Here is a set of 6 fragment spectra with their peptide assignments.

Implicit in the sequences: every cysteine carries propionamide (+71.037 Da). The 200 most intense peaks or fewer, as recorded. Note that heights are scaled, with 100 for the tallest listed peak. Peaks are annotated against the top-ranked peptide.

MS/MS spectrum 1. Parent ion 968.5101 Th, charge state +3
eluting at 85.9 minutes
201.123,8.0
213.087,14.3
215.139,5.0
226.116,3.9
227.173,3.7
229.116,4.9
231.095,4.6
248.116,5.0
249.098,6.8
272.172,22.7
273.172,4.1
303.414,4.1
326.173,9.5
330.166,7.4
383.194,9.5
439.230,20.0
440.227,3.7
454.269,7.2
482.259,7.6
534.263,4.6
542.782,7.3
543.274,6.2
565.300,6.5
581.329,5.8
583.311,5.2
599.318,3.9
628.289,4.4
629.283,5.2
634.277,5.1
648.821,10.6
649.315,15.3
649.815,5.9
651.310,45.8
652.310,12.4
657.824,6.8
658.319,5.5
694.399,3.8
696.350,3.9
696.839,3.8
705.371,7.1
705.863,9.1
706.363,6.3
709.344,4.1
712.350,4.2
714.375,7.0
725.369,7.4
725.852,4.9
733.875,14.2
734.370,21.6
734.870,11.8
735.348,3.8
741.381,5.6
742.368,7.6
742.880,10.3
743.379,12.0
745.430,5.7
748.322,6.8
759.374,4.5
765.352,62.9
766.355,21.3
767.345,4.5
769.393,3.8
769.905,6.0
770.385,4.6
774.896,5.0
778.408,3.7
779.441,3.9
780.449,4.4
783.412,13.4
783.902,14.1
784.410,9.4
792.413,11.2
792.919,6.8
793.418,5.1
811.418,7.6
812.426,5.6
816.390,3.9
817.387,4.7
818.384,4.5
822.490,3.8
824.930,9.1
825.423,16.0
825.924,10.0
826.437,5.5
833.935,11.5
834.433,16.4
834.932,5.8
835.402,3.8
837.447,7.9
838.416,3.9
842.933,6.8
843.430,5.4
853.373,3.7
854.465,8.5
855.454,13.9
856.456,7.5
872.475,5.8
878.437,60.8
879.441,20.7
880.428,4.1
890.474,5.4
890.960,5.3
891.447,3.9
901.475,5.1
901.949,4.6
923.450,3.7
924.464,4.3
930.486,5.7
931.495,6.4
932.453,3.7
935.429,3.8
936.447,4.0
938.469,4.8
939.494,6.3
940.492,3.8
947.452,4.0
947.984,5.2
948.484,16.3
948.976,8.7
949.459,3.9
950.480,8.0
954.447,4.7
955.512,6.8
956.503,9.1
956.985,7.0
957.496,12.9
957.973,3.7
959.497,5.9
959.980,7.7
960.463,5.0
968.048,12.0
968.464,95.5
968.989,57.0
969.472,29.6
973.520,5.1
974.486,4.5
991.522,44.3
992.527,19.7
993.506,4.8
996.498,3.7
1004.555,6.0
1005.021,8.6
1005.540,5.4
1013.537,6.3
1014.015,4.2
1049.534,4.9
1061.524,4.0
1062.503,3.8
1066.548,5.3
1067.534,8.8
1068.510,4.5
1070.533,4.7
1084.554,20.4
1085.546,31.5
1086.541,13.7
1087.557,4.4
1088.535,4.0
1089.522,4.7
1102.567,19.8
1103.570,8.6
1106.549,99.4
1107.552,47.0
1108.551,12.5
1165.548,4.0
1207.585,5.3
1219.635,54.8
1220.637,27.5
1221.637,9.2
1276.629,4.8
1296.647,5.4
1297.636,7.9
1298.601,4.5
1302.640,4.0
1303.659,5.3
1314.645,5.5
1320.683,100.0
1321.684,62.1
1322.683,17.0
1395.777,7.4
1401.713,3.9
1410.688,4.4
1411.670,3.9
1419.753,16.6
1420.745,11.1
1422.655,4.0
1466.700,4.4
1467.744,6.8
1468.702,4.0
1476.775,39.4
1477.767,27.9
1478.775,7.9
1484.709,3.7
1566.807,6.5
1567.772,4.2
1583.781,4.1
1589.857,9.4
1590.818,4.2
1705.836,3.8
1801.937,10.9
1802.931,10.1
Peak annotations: y3 +TYR = 439.230, y5 +PD = 651.310, y6 +N = 765.352, y7 +I = 878.437, y8 +L = 991.522, y9 +D = 1106.549, y10 +I = 1219.635, y11 +T = 1320.683, y12 +V = 1419.753, y13 +G = 1476.775, y14 +L = 1589.857, y16 +PD = 1801.937, y16^2 = 901.475, b7 = 872.475, b8 +T = 973.520, b9 +E = 1102.567, b11 +PD = 1314.645, b11^2 = 657.824, b12^2 +L = 714.375, b13^2 +G = 742.880, b14^2 +V = 792.413, b15^2 +T = 842.933, b17^2 +ID = 956.985, b18^2 +L = 1013.537, y6-17 = 748.322, y9-18 = 1088.535, y9-17 = 1089.522, y11-17 = 1303.659, b2-18 = 248.116, b2-17 = 249.098, b5-17 = 629.283, b6-18 = 741.381, b6-17 = 742.368, b7-18 = 854.465, b7-17 = 855.454, b8-18 = 955.512, b8-17 = 956.503, b9-18 = 1084.554, b9-17 = 1085.546, b9-18^2 = 542.782, b9-17^2 = 543.274, b11-18 = 1296.647, b11-18^2 = 648.821, b11-17^2 = 649.315, b13-18^2 = 733.875, b13-17^2 = 734.370, b14-17 = 1566.807, b14-18^2 = 783.412, b14-17^2 = 783.902, b15-18^2 = 833.935, b16-18^2 = 890.474, b16-17^2 = 890.960, b17-18^2 = 947.984, b17-17^2 = 948.484, b18-17^2 = 1005.021, int. VT = 201.123, int. PD = 213.087, int. LT = 215.139, int. LL = 227.173, int. PDL = 326.173, int. TID = 330.166, int. PDLG = 383.194, int. PDLGV = 482.259, int. PDLGVT = 583.311, b11-17^2 iso1 = 649.815, y5 iso1 = 652.310, b13-17^2 iso1 = 734.870, b13^2 iso1 = 743.379, y6 iso1 = 766.355, b14-17^2 iso1 = 784.410, b14^2 iso1 = 792.919, b14^2 iso2 = 793.418, b15-18^2 iso1 = 834.433, b15-18^2 iso2 = 834.932, b15^2 iso1 = 843.430, b7-17 iso1 = 856.456, y7 iso1 = 879.441, y8 iso1 = 992.527, b9-17 iso1 = 1086.541, b9 iso1 = 1103.570, y9 iso1 = 1107.552, y9 iso2 = 1108.551, y10 iso1 = 1220.637, y10 iso2 = 1221.637, y11 iso1 = 1321.684, y11 iso2 = 1322.683, y12 iso1 = 1420.745, y13 iso1 = 1477.767, y13 iso2 = 1478.775, y16 iso1 = 1802.931
Suggested sequence: QHKHDLLTEPDLGVTIDLINPDTYR (99%)
Bonds covered: 14 of 24

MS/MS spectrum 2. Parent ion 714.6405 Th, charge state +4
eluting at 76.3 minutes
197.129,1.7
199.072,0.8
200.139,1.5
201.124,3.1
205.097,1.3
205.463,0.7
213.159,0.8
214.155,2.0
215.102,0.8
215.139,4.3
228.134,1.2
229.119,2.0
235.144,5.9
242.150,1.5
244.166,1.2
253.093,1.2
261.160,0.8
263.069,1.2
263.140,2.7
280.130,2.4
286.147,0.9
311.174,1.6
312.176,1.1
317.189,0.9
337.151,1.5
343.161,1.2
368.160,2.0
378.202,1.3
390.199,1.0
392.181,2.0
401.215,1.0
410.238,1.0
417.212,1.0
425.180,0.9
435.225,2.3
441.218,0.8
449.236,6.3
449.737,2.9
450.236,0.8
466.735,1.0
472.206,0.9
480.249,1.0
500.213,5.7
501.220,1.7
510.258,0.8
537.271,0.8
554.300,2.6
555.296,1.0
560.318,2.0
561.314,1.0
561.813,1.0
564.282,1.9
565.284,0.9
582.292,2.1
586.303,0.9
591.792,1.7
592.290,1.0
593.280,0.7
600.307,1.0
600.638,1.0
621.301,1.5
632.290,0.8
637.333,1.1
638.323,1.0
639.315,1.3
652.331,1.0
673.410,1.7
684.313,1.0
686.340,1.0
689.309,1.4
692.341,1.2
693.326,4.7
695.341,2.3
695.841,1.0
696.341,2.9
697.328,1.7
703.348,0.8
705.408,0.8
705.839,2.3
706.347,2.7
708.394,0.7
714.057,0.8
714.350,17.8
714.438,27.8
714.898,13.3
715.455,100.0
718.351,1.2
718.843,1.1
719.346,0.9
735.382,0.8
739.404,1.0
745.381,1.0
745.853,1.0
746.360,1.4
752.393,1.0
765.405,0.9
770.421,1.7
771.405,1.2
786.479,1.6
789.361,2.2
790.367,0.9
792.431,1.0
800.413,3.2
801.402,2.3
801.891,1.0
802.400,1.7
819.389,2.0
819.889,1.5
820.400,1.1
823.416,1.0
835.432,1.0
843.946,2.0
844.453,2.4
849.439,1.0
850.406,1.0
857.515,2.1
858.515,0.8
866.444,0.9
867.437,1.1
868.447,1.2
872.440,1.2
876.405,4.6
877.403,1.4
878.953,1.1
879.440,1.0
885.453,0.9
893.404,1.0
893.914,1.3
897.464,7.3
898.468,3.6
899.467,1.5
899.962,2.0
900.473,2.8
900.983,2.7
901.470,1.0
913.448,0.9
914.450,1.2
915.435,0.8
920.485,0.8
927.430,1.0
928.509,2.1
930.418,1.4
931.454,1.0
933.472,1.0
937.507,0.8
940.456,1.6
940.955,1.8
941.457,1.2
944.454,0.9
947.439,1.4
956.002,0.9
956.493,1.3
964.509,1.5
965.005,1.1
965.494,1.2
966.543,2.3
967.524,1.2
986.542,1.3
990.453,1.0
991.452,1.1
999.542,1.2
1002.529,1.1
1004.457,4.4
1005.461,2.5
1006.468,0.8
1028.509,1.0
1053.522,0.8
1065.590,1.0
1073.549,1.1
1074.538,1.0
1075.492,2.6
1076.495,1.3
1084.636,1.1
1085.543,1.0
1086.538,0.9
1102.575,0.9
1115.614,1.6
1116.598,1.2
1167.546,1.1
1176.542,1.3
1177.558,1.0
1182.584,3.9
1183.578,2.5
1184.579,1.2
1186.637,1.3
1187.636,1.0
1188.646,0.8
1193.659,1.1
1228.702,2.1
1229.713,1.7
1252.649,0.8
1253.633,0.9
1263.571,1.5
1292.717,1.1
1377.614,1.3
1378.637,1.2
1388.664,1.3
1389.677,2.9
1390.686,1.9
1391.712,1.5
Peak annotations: y6 = 703.348, y7 +P = 800.413, y8 +P = 897.464, y8^2 = 449.236, y9 +M = 1028.509, y10 +G = 1085.543, y11 +P = 1182.584, y11^2 = 591.792, y14^2 +GPV = 718.351, y17^2 +AVQ = 867.437, y25^2 = 1186.637, b2 +KA = 200.139, b9 = 770.421, b11 +PV = 966.543, b12 +V = 1065.590, b14 +GA = 1193.659, b15 +V = 1292.717, b17^2 +QG = 739.404, y5-18 = 554.300, y5-17 = 555.296, y6-17 = 686.340, y8-18 = 879.440, y16-17^2 = 823.416, b4-17 = 410.238, b8-17 = 652.331, b9-18 = 752.393, y8^2 iso1 = 449.737, y8^2 iso2 = 450.236, y11^2 iso1 = 592.290, y8 iso1 = 898.468, y8 iso2 = 899.467, y10 iso1 = 1086.538, y11 iso1 = 1183.578, y11 iso2 = 1184.579
Suggested sequence: KAVQGGGATPVVGAVQGPVPGMPPMTQAPR (90%)
Bonds covered: 16 of 29

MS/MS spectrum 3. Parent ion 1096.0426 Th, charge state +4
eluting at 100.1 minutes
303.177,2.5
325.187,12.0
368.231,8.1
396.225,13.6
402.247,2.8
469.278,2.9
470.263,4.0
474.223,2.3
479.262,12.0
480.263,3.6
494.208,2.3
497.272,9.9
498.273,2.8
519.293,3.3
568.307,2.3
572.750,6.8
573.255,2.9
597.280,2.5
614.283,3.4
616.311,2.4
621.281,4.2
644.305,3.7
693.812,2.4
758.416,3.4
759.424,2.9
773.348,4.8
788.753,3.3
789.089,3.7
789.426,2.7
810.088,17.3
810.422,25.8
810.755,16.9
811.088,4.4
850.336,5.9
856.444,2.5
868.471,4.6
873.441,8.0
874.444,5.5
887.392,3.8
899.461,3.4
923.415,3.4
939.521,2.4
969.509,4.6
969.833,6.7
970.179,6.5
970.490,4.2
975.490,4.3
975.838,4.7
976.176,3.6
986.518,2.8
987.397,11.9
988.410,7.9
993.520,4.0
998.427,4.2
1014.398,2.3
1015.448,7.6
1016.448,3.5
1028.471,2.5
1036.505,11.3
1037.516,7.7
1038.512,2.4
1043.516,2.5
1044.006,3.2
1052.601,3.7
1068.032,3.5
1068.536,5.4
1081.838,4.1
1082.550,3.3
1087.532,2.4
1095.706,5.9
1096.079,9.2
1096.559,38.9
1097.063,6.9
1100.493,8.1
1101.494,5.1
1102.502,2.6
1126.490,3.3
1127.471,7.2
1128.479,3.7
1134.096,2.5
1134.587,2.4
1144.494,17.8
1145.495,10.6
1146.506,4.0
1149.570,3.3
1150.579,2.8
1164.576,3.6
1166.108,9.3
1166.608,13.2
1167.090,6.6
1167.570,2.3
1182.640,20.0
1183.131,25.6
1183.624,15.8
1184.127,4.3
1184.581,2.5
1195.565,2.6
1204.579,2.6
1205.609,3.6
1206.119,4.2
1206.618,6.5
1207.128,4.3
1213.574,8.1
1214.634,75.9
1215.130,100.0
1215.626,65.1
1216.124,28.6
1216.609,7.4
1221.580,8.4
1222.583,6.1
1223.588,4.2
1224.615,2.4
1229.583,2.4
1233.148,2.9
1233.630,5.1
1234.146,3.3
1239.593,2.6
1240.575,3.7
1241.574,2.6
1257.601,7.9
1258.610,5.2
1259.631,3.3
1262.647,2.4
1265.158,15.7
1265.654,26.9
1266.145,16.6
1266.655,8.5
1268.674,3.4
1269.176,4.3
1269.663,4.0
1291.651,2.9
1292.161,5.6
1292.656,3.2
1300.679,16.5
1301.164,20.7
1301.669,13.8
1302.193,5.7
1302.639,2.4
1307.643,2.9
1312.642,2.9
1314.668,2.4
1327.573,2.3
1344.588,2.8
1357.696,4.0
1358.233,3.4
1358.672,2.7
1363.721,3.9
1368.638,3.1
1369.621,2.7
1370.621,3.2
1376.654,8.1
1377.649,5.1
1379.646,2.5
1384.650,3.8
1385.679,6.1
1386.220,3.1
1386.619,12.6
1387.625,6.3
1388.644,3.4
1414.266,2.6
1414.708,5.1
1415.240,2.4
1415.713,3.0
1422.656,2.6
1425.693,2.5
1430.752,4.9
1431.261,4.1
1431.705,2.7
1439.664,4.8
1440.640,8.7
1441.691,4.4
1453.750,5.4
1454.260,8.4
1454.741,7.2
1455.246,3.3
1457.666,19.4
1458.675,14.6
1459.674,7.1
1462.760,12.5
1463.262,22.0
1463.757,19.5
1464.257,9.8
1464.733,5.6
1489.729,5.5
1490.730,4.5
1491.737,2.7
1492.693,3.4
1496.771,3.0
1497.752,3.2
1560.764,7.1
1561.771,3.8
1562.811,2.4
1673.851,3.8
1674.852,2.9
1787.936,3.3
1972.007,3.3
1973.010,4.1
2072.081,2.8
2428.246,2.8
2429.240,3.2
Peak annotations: y5 = 621.281, y7 +ND = 850.336, y8 +H = 987.397, y8^2 = 494.208, y9 +L = 1100.493, y10 +L = 1213.574, y11 +Y = 1376.654, y12 +L = 1489.729, y13 +A = 1560.764, y14 +L = 1673.851, y17 +GQL = 1972.007, y17^2 = 986.518, y18^2 +Y = 1068.032, y20^2 +PV = 1166.108, y21 +P = 2428.246, y21^2 = 1214.634, y21^3 = 810.088, y22^2 +T = 1265.158, y23^2 +A = 1300.679, y27^2 = 1462.760, y27^3 = 975.490, y29^2 +EA = 1562.811, y37^3 = 1385.679, b4 = 470.263, b5 +C = 644.305, b6 +E = 773.348, b7 +N = 887.392, b8 +Q = 1015.448, b9 +E = 1144.494, b10 +L = 1257.601, b11 +E = 1386.619, b12 +A = 1457.666, y8-64 = 923.415, y10-18 = 1195.565, y11-64 = 1312.642, y13-64 = 1496.771, y20-64^2 = 1134.096, y21-18^2 = 1205.609, y22-64^2 = 1233.148, y23-64^2 = 1268.674, y23-18^2 = 1291.651, y23-17^2 = 1292.161, y27-18^2 = 1453.750, b8-17 = 998.427, b9-18 = 1126.490, b9-17 = 1127.471, b10-18 = 1239.593, b10-17 = 1240.575, b11-18 = 1368.638, b11-17 = 1369.621, b12-18 = 1439.664, b12-17 = 1440.640, a5 = 616.311, a10 = 1229.583, int. PGGI = 325.187, int. PGGIA = 396.225, int. PGGIAT = 497.272, int. PGGIAT iso1 = 498.273, y21^3 iso1 = 810.422, y21^3 iso2 = 810.755, y21^3 iso3 = 811.088, b8 iso1 = 1016.448, y18^2 iso1 = 1068.536, y9 iso1 = 1101.494, y9 iso2 = 1102.502, b9-17 iso1 = 1128.479, b9 iso1 = 1145.495, b9 iso2 = 1146.506, y20^2 iso1 = 1166.608, y21-18^2 iso1 = 1206.119, y21-18^2 iso2 = 1206.618, y21-18^2 iso3 = 1207.128, y21^2 iso1 = 1215.130, y21^2 iso2 = 1215.626, y21^2 iso3 = 1216.124, b10-17 iso1 = 1241.574, b10 iso1 = 1258.610, y22^2 iso1 = 1265.654, y22^2 iso2 = 1266.145, y22^2 iso3 = 1266.655, y23-64^2 iso1 = 1269.176, y23-17^2 iso1 = 1292.656, b11-17 iso1 = 1370.621, y11 iso1 = 1377.649, b11 iso1 = 1387.625, y27-18^2 iso1 = 1454.260, b12 iso1 = 1458.675, b12 iso2 = 1459.674, y27^2 iso1 = 1463.262, y27^2 iso2 = 1463.757, y27^2 iso3 = 1464.257, y12 iso1 = 1490.730, y12 iso2 = 1491.737, y13 iso1 = 1561.771, y14 iso1 = 1674.852, y17 iso1 = 1973.010, y21 iso1 = 2429.240
Suggested sequence: LLDQCENQELEAPGGIATPPVYGQLLALYLLHNDM[Oxidation]NNAR (99%)
Bonds covered: 25 of 38

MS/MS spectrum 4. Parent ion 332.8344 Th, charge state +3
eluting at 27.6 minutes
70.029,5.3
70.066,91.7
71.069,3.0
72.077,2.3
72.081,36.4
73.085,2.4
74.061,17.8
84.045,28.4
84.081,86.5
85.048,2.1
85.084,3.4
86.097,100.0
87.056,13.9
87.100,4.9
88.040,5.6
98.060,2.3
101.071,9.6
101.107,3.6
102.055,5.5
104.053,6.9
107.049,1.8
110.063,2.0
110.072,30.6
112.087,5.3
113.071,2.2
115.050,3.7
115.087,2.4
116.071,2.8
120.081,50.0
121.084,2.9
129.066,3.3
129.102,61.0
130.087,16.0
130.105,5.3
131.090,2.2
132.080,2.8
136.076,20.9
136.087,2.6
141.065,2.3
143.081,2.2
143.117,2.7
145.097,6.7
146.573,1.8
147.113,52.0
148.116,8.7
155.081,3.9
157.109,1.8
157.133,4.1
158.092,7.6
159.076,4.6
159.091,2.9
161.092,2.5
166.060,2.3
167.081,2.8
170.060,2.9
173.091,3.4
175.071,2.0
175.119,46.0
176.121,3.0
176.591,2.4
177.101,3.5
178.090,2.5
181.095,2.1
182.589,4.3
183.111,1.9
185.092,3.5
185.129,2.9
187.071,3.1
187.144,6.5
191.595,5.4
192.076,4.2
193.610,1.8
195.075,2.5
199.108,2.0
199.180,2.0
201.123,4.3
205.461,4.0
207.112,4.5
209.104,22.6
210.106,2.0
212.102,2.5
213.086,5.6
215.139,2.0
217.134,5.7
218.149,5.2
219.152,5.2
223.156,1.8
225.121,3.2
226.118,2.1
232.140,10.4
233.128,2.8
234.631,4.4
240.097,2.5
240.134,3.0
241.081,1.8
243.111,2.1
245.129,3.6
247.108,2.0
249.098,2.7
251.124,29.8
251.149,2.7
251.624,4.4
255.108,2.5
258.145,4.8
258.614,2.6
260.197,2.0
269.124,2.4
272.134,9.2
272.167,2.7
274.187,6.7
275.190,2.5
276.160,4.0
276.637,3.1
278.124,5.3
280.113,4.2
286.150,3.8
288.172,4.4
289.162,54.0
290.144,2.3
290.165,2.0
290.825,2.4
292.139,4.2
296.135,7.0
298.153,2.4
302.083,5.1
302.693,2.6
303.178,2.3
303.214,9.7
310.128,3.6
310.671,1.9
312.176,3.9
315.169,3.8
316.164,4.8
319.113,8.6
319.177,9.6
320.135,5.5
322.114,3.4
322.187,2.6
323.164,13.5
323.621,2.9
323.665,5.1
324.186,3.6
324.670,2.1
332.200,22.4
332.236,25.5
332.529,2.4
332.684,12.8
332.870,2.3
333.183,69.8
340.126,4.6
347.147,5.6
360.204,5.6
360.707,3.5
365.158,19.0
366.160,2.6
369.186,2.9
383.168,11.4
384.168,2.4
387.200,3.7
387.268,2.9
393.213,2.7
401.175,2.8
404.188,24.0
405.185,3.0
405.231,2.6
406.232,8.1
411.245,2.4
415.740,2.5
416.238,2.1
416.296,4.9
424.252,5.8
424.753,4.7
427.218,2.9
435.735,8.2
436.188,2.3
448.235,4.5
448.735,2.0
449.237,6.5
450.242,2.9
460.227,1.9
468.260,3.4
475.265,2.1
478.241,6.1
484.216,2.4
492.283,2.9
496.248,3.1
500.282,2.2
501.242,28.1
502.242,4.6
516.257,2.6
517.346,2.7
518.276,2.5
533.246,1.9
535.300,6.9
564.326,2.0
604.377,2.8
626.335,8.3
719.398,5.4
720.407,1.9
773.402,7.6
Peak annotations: y1 +R = 175.119, y2 +N = 289.162, y3 +D = 404.188, y4 +P = 501.242, y4^2 = 251.124, b2 +AH = 209.104, b3 +S = 296.135, b4 +S = 383.168, b5 +L = 496.248, y1-18 = 157.109, y1-17 = 158.092, y2-17 = 272.134, y4-17 = 484.216, b3-18 = 278.124, b4-18 = 365.158, b5-18 = 478.241, a5 = 468.260, imm(P) = 70.066, imm(L/I) = 86.097, imm(N) = 87.056, imm(D) = 88.040, imm(H) = 110.072, imm(R-17) = 112.087, imm(P) iso1 = 71.069, imm(L/I) iso1 = 87.100, y1 iso1 = 176.121, b2 iso1 = 210.106, y4^2 iso1 = 251.624, y2 iso1 = 290.165, b4-18 iso1 = 366.160, b4 iso1 = 384.168, y4 iso1 = 502.242
Suggested sequence: AHSSLPDNR (99%)
Bonds covered: 7 of 8

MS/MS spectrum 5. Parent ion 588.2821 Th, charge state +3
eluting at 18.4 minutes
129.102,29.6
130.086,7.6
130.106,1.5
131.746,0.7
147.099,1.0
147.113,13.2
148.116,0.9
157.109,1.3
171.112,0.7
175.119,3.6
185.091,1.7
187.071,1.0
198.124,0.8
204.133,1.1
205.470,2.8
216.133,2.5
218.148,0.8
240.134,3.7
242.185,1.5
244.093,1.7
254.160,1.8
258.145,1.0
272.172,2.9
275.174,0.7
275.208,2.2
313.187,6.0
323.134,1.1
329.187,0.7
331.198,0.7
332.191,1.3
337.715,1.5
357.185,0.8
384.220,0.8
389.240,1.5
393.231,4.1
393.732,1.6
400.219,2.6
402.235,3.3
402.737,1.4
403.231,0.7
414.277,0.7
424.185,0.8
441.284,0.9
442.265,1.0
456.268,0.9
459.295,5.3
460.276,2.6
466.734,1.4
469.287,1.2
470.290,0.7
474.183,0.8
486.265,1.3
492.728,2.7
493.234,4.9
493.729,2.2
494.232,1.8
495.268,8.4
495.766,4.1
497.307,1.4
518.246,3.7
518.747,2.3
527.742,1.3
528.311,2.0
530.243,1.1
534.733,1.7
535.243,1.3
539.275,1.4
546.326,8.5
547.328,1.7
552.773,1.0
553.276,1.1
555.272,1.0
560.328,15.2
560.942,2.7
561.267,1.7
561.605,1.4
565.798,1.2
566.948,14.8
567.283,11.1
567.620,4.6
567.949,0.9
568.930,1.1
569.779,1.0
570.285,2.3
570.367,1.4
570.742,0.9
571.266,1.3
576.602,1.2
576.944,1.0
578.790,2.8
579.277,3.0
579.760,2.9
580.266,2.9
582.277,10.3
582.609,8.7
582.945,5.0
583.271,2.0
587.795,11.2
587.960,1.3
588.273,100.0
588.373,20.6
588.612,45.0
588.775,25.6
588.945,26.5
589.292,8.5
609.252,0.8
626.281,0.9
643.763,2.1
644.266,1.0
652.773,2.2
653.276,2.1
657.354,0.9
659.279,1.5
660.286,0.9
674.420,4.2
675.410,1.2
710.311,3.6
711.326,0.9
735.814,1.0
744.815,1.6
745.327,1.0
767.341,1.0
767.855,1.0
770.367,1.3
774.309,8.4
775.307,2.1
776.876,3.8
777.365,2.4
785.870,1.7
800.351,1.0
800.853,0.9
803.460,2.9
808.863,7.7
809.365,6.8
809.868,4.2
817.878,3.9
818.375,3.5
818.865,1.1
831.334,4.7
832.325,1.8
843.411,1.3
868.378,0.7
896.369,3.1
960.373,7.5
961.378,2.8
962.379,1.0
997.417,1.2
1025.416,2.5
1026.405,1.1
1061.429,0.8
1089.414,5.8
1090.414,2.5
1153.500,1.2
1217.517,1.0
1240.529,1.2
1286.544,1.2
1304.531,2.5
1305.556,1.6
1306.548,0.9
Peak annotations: y1 +K = 147.113, y2 +K = 275.208, y4 +PS = 459.295, y5 +S = 546.326, y6 +K = 674.420, y6^2 = 337.715, y7 +E = 803.460, y7^2 = 402.235, y9^2 +GE = 495.268, y10^2 +D = 552.773, b2 +RP = 254.160, b4 +M[Oxidation]E = 530.243, b5 +E = 659.279, b6 +D = 774.309, b7 +G = 831.334, b8 +E = 960.373, b9 +E = 1089.414, b10 +K = 1217.517, b10^2 = 609.252, b11 +S = 1304.531, b11^2 = 652.773, b13^2 +PS = 744.815, b14^2 +K = 808.863, y1-18 = 129.102, y1-17 = 130.086, y4-18 = 441.284, y4-17 = 442.265, y5-18 = 528.311, y7-18^2 = 393.231, y9-18^2 = 486.265, b6-64 = 710.311, b8-64 = 896.369, b9-64 = 1025.416, b11-18 = 1286.544, b11-18^2 = 643.763, b13-18^2 = 735.814, b14-17^2 = 800.351, prec-64^3 = 566.948, prec-18^3 = 582.277, int. SP = 185.091, int. GE = 187.071, int. KS-18 = 198.124, int. KS = 216.133, int. EK-18 = 240.134, int. EK = 258.145, int. KSP = 313.187, int. KSPS = 400.219, y1-18 iso1 = 130.106, y1 iso1 = 148.116, y7-18^2 iso1 = 393.732, y7^2 iso1 = 402.737, y9^2 iso1 = 495.766, y5 iso1 = 547.328, y10^2 iso1 = 553.276, prec-64^3 iso1 = 567.283, prec-64^3 iso2 = 567.620, prec-64^3 iso3 = 567.949, prec-18^3 iso1 = 582.609, prec-18^3 iso2 = 582.945, b11-18^2 iso1 = 644.266, b11^2 iso1 = 653.276, b5 iso1 = 660.286, b6 iso1 = 775.307, b14-17^2 iso1 = 800.853, b14^2 iso1 = 809.365, b14^2 iso2 = 809.868, b8 iso1 = 961.378, b8 iso2 = 962.379, b9 iso1 = 1090.414
Suggested sequence: RPM[Oxidation]EEDGEEKSPSKK (99%)
Bonds covered: 11 of 14

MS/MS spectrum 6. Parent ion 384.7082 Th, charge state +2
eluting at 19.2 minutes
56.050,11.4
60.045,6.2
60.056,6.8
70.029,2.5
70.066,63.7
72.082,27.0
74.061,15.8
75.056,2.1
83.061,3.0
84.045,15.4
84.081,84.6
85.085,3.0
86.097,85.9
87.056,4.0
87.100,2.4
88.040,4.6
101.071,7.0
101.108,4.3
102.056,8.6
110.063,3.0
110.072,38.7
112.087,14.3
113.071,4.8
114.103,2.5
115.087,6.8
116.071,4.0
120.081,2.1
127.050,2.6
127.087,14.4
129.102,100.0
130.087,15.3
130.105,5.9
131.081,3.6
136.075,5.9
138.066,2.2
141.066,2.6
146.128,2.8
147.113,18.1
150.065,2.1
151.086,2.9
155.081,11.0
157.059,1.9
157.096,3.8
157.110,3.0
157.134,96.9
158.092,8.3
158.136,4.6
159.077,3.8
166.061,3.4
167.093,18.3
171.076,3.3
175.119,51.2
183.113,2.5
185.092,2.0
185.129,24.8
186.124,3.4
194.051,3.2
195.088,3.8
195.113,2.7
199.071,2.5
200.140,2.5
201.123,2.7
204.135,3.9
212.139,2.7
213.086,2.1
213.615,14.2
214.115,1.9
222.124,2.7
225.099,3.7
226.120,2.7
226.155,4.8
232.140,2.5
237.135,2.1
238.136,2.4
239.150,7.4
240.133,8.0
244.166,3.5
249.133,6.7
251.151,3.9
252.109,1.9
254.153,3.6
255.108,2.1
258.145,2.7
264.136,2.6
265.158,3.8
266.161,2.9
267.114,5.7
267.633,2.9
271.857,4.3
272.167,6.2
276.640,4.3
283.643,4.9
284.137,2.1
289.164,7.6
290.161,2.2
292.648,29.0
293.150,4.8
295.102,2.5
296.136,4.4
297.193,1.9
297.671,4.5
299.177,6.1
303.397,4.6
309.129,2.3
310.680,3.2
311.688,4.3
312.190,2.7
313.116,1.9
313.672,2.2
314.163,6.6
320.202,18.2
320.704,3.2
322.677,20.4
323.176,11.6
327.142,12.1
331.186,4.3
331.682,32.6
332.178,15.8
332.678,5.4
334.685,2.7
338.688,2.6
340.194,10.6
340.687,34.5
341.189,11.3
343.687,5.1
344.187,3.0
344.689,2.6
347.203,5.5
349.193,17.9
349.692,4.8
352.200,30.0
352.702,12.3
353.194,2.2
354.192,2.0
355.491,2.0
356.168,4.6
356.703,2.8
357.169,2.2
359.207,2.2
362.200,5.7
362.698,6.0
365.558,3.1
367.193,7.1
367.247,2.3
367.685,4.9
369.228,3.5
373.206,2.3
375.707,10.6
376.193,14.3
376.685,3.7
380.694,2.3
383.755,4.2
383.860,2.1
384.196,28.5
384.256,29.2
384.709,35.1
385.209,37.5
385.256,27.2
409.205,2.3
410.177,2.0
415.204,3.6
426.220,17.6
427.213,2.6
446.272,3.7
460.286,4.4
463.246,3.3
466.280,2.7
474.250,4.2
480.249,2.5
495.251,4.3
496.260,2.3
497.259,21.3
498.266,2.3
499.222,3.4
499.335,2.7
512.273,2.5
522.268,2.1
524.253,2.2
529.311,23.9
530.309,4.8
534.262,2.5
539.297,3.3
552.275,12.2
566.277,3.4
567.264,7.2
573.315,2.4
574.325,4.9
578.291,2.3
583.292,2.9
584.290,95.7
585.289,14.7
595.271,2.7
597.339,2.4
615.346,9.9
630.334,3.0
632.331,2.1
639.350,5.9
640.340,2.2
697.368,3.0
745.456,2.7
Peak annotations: y1 +R = 175.119, y2 +N = 289.164, y3 +H = 426.220, y4 +A = 497.259, y4^2 = 249.133, y5 +S = 584.290, y5^2 = 292.648, y6 +L = 697.368, y6^2 = 349.193, b2 +AL = 185.129, y1-18 = 157.110, y1-17 = 158.092, y5-18 = 566.277, y5-17 = 567.264, y5-18^2 = 283.643, y5-17^2 = 284.137, b3-18 = 254.153, a2 = 157.134, a3 = 244.166, prec-18^2 = 375.707, prec-17^2 = 376.193, prec^2 = 384.709, int. SAH = 296.136, int. SAHN = 410.177, imm(S) = 60.045, imm(L/I) = 86.097, imm(N) = 87.056, imm(H) = 110.072, imm(R-17) = 112.087, imm(L/I) iso1 = 87.100, a2 iso1 = 158.136, y5^2 iso1 = 293.150, y6^2 iso1 = 349.692, y4 iso1 = 498.266, y5 iso1 = 585.289
Suggested sequence: ALSAHNR (99%)
Bonds covered: 6 of 6

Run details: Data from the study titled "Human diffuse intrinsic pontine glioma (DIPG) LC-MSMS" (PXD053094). The sample is from Homo sapiens. The sample: material: anti-Flag immunoprecipitate from whole-cell lysate; extract: Flag affinity pull-down, SDS-PAGE gel bands. Proteins were proteolysed with trypsin. How were the spectra acquired? On Q Exactive HF, using HCD.